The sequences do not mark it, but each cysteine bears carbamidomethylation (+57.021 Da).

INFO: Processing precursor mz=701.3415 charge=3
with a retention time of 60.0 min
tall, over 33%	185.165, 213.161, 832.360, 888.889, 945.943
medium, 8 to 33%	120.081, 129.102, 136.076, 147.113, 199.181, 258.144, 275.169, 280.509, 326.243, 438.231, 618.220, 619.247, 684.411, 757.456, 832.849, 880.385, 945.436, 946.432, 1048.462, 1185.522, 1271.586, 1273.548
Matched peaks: 147.113 = y1 +K, 275.169 = y2 +Q, 438.231 = y3 +Y, 832.360 = y13^2+, 888.889 = y14^2+ +L, 945.436 = y15^2+ +I, 213.161 = b2 +LV, 326.243 = b3 +I, 129.102 = y1-H2O, 258.144 = y2-NH3, 880.385 = y14-NH3^2+, 185.165 = a2, 136.076 = imm. Y, 945.943 = y15^2+ iso1
Interpretation: LVILSDW(+3.99)SHYTSEEYQK (0.35)
Observed mass: 2101.003 Da

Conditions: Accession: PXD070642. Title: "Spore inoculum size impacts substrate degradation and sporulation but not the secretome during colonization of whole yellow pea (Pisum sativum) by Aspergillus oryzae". Organisms in this study: Lathyrus oleraceus and Aspergillus oryzae RIB40. The sample: material: aqueous extract of colonized pea; time: 7 days; medium: whole yellow pea (solid-state fermentation). Cleavage enzyme: trypsin. For these measurements the instrument was Orbitrap Exploris 480.